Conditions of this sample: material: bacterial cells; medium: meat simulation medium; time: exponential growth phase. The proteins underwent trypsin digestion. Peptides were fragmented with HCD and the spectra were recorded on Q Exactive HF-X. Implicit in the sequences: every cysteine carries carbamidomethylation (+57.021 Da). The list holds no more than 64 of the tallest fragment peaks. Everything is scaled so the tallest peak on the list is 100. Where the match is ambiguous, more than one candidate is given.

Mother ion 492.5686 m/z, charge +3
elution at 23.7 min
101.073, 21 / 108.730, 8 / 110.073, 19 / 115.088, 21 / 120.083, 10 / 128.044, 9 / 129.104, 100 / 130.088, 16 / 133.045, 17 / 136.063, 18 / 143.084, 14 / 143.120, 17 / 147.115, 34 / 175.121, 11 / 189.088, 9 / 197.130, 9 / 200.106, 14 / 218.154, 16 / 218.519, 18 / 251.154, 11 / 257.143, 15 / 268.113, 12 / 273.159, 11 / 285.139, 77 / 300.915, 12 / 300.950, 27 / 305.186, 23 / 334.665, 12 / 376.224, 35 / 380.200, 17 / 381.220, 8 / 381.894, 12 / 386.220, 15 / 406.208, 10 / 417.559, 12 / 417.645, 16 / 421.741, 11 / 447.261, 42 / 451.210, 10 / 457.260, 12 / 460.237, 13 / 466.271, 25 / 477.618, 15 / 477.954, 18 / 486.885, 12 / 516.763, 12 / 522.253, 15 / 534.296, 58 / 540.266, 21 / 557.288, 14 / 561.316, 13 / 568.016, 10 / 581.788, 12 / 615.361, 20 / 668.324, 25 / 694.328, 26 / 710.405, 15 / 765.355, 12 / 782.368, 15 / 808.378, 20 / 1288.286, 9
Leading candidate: FHPSAQNCSAASAK
Match probability: 99%
Other candidates: none found
Precursor mass error: +14.7 ppm
Explained intensity: 57%
Protein: Aldehyde-alcohol dehydrogenase (adhE, A0AAW9JXB7)
Residues: 151-164
Taxon: Carnobacterium maltaromaticum
Measured neutral mass: 1474.684 Da
Residues whose order the peaks leave open: F1-H2, P3-A5
Explained peaks: 101.073 imm Q | 110.073 imm H | 115.088 internal AA-CO | 120.083 imm F | 129.104 y(1)-H2O | 130.088 y(1)-NH3 | 133.045 imm C(cam) | 143.084 internal AA | 147.115 y(1) | 200.106 internal AQ | 218.154 y(2) | 257.143 a(2) | 285.139 b(2) | 305.186 y(3) | 334.665 b(6)^2 | 376.224 y(4) | 447.261 y(5) | 522.253 b(5)-H2O | 534.296 y(6) | 540.266 b(5) | 668.324 b(6) | 694.328 y(7) | 782.368 b(7) | 808.378 y(8)